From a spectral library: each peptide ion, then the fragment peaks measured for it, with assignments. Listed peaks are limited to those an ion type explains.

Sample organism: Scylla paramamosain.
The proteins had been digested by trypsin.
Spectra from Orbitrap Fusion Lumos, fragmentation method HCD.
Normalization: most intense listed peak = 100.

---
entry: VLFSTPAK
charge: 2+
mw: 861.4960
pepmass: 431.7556
peaks:
  120.0810: 100  # immonium F
  315.2029: 89  # y3
  129.1024: 81  # y1-H2O
  185.1649: 70  # a2
  147.1129: 67  # y1
  130.0863: 34  # y1-NH3
  218.1499: 28  # y2
  200.1396: 13  # y2-H2O
  416.2509: 10  # y4
Certainty: 0.95